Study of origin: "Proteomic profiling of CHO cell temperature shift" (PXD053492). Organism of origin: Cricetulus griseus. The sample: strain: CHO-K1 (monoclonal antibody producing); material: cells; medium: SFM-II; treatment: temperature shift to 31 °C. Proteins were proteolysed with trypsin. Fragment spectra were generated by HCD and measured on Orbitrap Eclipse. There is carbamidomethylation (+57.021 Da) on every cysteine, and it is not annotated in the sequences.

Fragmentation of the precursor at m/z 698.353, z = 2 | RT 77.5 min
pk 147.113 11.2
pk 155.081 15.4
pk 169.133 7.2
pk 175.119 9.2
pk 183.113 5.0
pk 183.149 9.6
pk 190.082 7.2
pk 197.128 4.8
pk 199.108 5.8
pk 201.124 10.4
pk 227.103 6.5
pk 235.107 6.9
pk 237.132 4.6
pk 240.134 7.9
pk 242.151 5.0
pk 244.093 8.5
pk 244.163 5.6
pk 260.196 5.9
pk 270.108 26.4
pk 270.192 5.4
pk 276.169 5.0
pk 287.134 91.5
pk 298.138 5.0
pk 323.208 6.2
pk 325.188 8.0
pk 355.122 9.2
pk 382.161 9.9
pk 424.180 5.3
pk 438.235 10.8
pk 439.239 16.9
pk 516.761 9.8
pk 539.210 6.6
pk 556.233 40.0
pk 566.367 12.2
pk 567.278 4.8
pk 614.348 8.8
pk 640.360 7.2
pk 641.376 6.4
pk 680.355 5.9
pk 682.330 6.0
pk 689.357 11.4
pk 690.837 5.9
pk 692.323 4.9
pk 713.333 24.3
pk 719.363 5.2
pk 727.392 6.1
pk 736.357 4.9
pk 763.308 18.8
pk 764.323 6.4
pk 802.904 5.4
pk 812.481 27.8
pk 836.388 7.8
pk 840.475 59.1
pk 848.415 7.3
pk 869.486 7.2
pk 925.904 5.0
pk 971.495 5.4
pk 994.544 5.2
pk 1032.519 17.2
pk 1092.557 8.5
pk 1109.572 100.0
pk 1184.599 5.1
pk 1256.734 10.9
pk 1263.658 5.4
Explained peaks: 190.082 (y2), 287.134 (y3), 556.233 (y6), 270.192 (b2), 640.360 (b5), 727.392 (b6), 840.475 (b7), 994.544 (b9), 1109.572 (b10), 1263.658 (b12), 270.108 (y3-NH3), 539.210 (y6-NH3), 1092.557 (b10-NH3), 812.481 (a7), 689.357 (p-H2O²⁺), 155.081 (int PG), 183.113 (int SL-H2O), 201.124 (int SL), 424.180 (int PGDPG)
Potential peptides: {"RLPLCSLPGDPGN": "very high, 99%"}
PTMs: only the fixed ones
Molecular formula: C59H98N18O19S
Share of listed intensity explained: 55%
From protein: Ataxin 7-like 3B (Atxn7l3b, G3HEJ9)
Residues: 71-83
Measured neutral mass: 1394.691 Da
Order taken from the database: R1-L2, P3-C5, P8-G9